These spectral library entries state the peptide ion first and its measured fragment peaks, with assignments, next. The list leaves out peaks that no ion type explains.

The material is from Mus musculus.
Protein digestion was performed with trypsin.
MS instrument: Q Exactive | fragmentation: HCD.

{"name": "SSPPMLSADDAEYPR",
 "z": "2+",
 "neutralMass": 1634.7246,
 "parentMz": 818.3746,
 "ms2": [[136.076, 39, "imm Y"], [175.071, 24, "b2+"], [175.119, 101, "y1+"], [254.115, 31, "b3-H2O+"], [255.144, 33, "y2-NH3+"], [272.172, 51, "y2+"], [326.156, 45, "internal-PPM"], [435.235, 34, "y3+"], [439.240, 64, "internal-PPML"], [635.317, 82, "y5+"], [682.812, 102, "y12++"], [731.337, 999, "y13++"], [865.369, 47, "y7+"], [1023.445, 185, "y9+"], [1136.522, 95, "y10+"], [1267.553, 48, "y11+"], [1364.608, 145, "y12+"]]}
Estimated probability: 99%